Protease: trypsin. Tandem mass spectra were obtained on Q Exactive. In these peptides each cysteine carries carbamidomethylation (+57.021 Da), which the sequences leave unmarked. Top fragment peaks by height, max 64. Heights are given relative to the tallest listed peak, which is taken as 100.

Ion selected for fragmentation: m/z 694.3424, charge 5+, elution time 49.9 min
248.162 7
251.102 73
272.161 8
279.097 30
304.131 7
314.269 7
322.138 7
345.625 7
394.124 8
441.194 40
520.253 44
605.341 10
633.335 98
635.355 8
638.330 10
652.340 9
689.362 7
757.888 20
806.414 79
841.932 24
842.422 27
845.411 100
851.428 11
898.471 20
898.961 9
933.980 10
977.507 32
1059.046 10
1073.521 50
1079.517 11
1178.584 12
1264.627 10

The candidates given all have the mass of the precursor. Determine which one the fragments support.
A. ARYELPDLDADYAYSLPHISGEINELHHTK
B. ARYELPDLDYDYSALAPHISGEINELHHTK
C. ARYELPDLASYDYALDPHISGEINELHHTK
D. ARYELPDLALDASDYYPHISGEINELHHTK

ARYELPDLDYDYSALAPHISGEINELHHTK, candidate B. Ion types: b and y; matched: 10 for A, 15 for B, 9 for C and 9 for D.

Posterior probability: 0.99
Matched peaks: [(845.411, "b7"), (633.335, "b5"), (806.414, "y14²⁺"), (251.102, "internal-YS"), (1073.521, "b9"), (520.253, "b4"), (441.194, "internal-PDLD"), (977.507, "y18²⁺"), (279.097, "internal-DY"), (841.932, "y15²⁺"), (757.888, "y13²⁺"), (898.471, "y16²⁺"), (1264.627, "y11"), (933.980, "y17²⁺"), (605.341, "a5"), (1059.046, "y19²⁺"), (394.124, "internal-DYD"), (635.355, "y5"), (272.161, "internal-SAL"), (248.162, "y2"), (304.131, "internal-YSA-H2O"), (689.362, "y12²⁺"), (322.138, "internal-YSA")]